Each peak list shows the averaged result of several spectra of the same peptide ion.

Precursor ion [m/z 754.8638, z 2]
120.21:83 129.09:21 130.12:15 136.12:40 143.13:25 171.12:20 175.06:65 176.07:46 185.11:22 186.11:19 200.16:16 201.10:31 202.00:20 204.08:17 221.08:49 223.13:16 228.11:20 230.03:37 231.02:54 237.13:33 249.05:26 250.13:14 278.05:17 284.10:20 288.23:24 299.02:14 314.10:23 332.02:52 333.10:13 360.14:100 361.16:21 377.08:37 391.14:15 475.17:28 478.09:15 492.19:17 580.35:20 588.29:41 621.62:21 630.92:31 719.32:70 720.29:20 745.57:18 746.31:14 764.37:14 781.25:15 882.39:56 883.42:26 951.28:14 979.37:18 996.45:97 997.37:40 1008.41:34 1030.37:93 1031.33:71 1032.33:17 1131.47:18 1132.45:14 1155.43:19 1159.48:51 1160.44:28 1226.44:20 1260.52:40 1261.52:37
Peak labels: 175.06 = y1 +R | 360.14 = y3 +GK | 475.17 = y4 +D | 588.29 = y5 +I | 719.32 = y6 +M | 882.39 = y7 +Y | 996.45 = y8 +N | 1159.48 = y9 +Y | 580.35 = y9(2+) | 1260.52 = y10 +T | 630.92 = y10(2+) | 249.05 = b2 +FT | 979.37 = y8-NH3 | 231.02 = b2-H2O | 332.02 = b3-H2O | 1131.47 = b9-H2O | 221.08 = a2 | 136.12 = imm(Y) | 361.16 = y3 M+1 | 720.29 = y6 M+1 | 883.42 = y7 M+1 | 997.37 = y8 M+1 | 1160.44 = y9 M+1 | 1261.52 = y10 M+1
Suggested sequence: FTTYNYMIDGKR
How sure: 99%
Mods: none | Share of listed intensity explained: 50%

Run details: Species sampled: Zea mays. MS/MS fragmentation: HCD. Fragment m/z values are accurate only to about 0.5.